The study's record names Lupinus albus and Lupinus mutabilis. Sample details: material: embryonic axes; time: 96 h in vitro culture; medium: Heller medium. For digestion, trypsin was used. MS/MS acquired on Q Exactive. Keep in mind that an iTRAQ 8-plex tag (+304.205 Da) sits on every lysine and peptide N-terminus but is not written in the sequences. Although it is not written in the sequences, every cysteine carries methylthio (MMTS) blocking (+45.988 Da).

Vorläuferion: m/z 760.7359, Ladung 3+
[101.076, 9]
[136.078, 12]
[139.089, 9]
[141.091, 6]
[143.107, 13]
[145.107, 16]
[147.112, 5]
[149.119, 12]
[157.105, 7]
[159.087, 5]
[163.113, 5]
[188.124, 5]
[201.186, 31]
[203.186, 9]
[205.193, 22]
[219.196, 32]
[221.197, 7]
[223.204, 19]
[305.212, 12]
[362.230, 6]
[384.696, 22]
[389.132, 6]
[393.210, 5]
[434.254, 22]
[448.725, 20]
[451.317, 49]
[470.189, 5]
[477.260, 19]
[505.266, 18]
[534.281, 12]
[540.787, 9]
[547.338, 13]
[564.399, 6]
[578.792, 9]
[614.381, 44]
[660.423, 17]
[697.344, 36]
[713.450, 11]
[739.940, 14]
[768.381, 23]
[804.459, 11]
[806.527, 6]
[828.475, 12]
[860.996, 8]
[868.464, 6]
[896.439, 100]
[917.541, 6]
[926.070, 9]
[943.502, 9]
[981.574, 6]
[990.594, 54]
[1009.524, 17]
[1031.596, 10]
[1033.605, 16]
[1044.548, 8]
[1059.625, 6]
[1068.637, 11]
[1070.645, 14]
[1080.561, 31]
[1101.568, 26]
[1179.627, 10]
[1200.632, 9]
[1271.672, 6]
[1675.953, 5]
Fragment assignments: cleaved tag at 305.21, b1 at 362.23, internal GTDD at 389.13, y1 at 451.32, b2 at 477.26, b3 at 534.28, y2 at 614.38, b4 at 697.34, y3 at 713.45, b5 at 768.38, y4 at 828.48, b6 at 896.44, y5 at 943.50, b7 at 1009.52, y6 at 1044.55, b8 at 1080.56, y7 at 1101.57, b9 at 1179.63, y8 at 1200.63, y9 at 1271.67
Likeliest peptide: GN[Deamidated]GYAQIAVGTDDVYK
Certainty: 99%
Close rivals: none found
Modifications: deamidation on N2 | Formula: C87[13C]14H158N24[15N]2O33 | Error: -1.6 ppm | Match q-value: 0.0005 | Source protein: lactoylglutathione lyase (LLUT_LOCUS31768, A0AAV1YAA3) | Residues: 211-226 | Order not shown by the fragments: none